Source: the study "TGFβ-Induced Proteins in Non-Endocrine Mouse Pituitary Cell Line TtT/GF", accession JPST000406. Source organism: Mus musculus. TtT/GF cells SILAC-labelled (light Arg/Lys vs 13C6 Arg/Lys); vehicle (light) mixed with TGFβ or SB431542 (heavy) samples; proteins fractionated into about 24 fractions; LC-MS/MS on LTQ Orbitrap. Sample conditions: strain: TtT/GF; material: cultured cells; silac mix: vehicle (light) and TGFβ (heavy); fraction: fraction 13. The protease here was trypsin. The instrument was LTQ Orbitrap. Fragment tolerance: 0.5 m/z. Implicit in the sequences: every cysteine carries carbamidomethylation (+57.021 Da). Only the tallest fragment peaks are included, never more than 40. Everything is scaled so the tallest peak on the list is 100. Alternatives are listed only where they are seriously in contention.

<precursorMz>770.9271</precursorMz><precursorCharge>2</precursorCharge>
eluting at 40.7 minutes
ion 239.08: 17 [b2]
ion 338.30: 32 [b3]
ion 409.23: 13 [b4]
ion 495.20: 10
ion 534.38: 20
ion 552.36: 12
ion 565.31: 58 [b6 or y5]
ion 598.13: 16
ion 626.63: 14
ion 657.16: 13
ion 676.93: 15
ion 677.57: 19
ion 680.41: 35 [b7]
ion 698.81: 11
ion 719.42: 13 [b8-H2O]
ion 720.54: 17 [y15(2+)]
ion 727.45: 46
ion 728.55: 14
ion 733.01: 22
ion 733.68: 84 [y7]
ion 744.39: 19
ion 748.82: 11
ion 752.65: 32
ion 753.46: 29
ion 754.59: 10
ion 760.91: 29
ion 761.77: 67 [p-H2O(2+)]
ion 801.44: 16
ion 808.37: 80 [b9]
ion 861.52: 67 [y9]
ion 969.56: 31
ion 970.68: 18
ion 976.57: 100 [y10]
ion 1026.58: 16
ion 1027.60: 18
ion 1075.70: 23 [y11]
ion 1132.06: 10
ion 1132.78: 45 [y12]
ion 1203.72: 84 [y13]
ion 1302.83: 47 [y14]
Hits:
#1 THVAGVDGAPASVVVR(+6)	99%
Cleavages seen: 8 of 15
Protein: Collagen alpha-1(VII) chain (Col7a1, Q63870)
Position in protein: 756-771
Neutral mass: 1539.840 Da